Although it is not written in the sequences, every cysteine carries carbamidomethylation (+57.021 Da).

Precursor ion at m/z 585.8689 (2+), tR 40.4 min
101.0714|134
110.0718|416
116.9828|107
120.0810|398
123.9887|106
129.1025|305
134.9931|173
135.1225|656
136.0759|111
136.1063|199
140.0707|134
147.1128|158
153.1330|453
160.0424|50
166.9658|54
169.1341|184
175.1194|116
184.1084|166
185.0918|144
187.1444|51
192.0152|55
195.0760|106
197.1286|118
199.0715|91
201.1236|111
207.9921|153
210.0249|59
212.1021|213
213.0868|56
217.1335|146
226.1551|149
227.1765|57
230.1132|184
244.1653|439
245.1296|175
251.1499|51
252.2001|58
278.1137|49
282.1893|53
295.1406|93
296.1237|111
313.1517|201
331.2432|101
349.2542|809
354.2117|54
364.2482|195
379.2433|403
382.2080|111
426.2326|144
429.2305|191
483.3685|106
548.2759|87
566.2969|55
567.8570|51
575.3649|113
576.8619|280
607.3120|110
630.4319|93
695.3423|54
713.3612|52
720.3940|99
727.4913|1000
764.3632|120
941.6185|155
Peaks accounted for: 101.0714: a1, 120.0810: immonium F, 135.1225: y1-18, 136.1063: y1-17, 153.1330: y1, 169.1341: int. PV-28, 197.1286: int. PV, 212.1021: b2-18, 213.0868: b2-17, 217.1335: int. PF-28, 230.1132: b2, 245.1296: int. PF, 252.2001: y2, 282.1893: int. FK[Label:13C(6)], 313.1517: b3-18, 331.2432: y3-18, 349.2542: y3, 364.2482: y6^2+, 379.2433: int. PFK[Label:13C(6)], 426.2326: b4-18, 483.3685: y4, 575.3649: int. PFK[Label:13C(6)]PV, 576.8619: precursor-18^2+, 630.4319: y5, 727.4913: y6, 941.6185: y8
Suggested sequence: QTTLPFK[Label:13C(6)]PVK[Label:13C(6)]
Match confidence: confident, 99%
Theoretical neutral mass: 1169.7211 Da | Precursor mass error: +1.8 ppm | Cleavages seen: 7 of 9 | Protein: DNA topoisomerase 2-alpha (Top2a, Q01320) | Organism: Mus musculus | Order not fixed by the main ion series: Q1-T2, T3-L4

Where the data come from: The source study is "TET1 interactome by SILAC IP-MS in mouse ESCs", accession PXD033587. The specimen is from Mus musculus. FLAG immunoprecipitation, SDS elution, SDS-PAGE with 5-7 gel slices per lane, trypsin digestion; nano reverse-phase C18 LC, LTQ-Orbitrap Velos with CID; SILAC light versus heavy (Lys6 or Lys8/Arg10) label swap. Experimental condition: material: embryonic stem cells; silac mix: Tet1 FLAG IP (light) vs empty vector IP (heavy). Proteins were subjected to digestion with trypsin. Which instrument and fragmentation? LTQ Orbitrap Velos and HCD.